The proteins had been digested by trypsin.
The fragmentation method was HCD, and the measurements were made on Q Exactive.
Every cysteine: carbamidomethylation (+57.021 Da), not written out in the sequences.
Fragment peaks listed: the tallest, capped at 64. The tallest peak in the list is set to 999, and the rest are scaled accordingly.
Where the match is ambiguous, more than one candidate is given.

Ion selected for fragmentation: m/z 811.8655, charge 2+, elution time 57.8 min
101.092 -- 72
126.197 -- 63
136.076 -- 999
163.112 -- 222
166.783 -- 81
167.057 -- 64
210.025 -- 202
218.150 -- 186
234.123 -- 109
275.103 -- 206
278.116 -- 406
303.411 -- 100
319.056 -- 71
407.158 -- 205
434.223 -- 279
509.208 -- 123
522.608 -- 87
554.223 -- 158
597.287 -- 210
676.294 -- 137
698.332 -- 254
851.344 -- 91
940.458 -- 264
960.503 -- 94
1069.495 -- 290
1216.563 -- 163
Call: [Acetyl]-SYNFEELTYSEAK - 0.99
Modifications: acetylation on the N-terminus
Chemical formula: C73H103N15O27
Theoretical neutral mass: 1621.7148 Da
Mass error: +1.0 ppm
Explained intensity: 63%
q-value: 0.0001
Measured neutral mass: 1621.716 Da
Labelled peaks: imm Y (136.076), y9 (1069.495), y4 (434.223), y8 (940.458), y6 (698.332), y5 (597.287), b2-H2O (275.103), b3 (407.158), y2 (218.150), y10 (1216.563), b4 (554.223)